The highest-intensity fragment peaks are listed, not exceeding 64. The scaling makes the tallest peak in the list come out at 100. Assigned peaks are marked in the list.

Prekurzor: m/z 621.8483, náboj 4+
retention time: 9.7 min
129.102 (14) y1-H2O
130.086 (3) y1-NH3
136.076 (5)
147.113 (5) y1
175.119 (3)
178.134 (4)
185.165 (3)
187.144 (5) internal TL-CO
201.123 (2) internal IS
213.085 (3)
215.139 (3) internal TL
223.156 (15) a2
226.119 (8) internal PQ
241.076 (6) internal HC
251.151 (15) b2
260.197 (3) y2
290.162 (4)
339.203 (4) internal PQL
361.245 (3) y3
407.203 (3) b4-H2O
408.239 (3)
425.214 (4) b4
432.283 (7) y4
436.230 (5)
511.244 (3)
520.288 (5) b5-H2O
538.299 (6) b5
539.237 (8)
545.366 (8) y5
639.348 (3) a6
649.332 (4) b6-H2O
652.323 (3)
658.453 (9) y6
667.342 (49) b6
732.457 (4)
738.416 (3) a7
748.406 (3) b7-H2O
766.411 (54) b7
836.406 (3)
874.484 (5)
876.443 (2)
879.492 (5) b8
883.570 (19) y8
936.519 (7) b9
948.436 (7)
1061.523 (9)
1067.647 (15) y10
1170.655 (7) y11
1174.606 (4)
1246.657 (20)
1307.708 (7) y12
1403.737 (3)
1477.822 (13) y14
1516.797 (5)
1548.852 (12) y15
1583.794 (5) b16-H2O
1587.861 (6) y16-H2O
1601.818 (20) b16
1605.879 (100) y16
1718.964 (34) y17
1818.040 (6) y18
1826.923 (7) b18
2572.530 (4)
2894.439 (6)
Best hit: HISSLEVIGAGLHCPSPQLIATLK (prob. 0.99)
Formula: C111H186N30O32S
Precursor mass error: +2.8 ppm
Matched intensity: 82%
Precursor neutral mass: 2483.364 Da

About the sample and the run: The digestion used trypsin. Mass spectrometer used: Q Exactive.